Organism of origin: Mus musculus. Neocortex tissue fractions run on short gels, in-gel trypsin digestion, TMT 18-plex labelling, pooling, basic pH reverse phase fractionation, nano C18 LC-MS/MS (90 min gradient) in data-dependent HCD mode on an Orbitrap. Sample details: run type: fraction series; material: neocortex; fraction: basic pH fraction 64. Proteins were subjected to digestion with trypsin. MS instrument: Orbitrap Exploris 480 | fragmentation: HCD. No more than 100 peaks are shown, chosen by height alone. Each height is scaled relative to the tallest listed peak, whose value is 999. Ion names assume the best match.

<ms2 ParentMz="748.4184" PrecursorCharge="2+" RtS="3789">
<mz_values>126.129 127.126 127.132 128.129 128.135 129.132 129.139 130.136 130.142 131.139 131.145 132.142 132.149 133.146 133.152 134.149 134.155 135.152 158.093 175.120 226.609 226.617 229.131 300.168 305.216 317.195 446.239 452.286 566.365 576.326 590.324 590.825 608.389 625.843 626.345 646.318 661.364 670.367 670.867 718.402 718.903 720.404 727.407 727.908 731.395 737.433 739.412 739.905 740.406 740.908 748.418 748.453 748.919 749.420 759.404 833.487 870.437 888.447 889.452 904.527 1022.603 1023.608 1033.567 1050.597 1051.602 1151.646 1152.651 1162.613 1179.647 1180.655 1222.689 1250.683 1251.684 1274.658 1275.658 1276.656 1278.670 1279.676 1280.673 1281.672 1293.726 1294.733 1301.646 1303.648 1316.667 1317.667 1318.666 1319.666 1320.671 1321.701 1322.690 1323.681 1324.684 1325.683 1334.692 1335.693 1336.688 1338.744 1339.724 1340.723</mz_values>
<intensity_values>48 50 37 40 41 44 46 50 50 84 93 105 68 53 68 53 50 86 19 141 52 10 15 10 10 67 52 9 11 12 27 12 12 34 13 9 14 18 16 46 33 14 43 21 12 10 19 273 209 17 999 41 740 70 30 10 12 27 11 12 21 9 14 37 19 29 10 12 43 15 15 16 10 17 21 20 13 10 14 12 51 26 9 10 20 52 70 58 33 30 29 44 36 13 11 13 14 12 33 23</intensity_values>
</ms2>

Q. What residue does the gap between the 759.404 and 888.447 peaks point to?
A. The step is 129.043; glutamate (E) has residue mass 129.043 and matches it.

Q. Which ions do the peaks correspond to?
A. 126.129: tag reporter, 127.126: tag reporter, 127.132: tag reporter, 128.129: tag reporter, 128.135: tag reporter, 129.132: tag reporter, 129.139: tag reporter, 130.136: tag reporter, 130.142: tag reporter, 131.139: tag reporter, 131.145: tag reporter, 132.142: tag reporter, 132.149: tag reporter, 133.146: tag reporter, 133.152: tag reporter, 134.149: tag reporter, 134.155: tag reporter, 135.152: tag reporter, 158.093: y(1)-17, 175.120: y(1), 229.131: y(2)-17, 300.168: y(3)-17, 305.216: tag ion, 317.195: y(3), 446.239: y(4), 452.286: b(1), 590.324: b(7)^2, 590.825: b(7)^2 13C, 608.389: b(2), 625.843: b(8)^2, 626.345: b(8)^2 13C, 646.318: y(6), 661.364: b(9)^2, 720.404: b(3)-17, 737.433: b(3), 739.412: parent-18^2, 739.905: parent-17^2, 740.406: parent-17^2 13C, 740.908: parent-17^2 13C2, 748.418: parent^2, 748.919: parent^2 13C, 749.420: parent^2 13C2, 759.404: y(7), 833.487: b(4)-17, 870.437: y(8)-18, 888.447: y(8), 889.452: y(8) 13C, 904.527: b(5)-17, 1022.603: a(6), 1023.608: a(6) 13C, 1033.567: b(6)-17, 1050.597: b(6), 1051.602: b(6) 13C, 1151.646: a(7), 1152.651: a(7) 13C, 1162.613: b(7)-17, 1179.647: b(7), 1180.655: b(7) 13C, 1222.689: a(8), 1250.683: b(8), 1251.684: b(8) 13C

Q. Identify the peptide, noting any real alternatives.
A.
1. [+304.2071]-FRELAEEAAR (firm, 99%)

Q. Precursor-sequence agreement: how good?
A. The theoretical m/z is 748.4130, which gives an error of +7.2 ppm.